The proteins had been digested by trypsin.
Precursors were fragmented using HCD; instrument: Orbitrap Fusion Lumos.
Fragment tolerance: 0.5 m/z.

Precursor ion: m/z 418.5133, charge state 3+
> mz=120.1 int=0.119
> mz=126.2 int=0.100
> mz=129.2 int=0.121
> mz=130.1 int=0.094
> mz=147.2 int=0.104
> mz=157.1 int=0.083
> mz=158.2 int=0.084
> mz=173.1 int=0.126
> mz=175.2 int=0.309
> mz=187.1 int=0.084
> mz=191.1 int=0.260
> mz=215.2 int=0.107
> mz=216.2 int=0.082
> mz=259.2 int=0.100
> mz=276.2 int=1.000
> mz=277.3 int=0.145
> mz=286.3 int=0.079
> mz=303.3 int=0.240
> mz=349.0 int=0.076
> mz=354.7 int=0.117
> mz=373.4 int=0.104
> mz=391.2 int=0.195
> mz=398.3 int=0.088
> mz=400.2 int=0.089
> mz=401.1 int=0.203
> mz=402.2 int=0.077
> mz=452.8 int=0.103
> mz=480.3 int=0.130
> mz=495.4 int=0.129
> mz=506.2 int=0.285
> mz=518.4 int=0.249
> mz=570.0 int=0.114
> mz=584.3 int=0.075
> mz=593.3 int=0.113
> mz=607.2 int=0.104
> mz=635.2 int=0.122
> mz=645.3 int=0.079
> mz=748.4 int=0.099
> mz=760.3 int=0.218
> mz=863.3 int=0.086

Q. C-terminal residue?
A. Arginine, symbol R.

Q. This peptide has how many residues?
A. It contains 10 residues.

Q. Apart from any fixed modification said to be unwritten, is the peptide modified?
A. None to report.

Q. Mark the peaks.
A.
  276.2 y2
  175.2 y1
  506.2 y4 or b4
  191.1 a2
  518.4 y8^2
  391.2 y3
  635.2 b5
  570.0 y9^2
  452.8 y7^2
  259.2 y2-NH3
  748.4 y6 or b6
  863.3 b7
  158.2 y1-NH3
  157.1 y1-H2O

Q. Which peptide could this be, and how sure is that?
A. DCMRELDDTR
How sure: 99%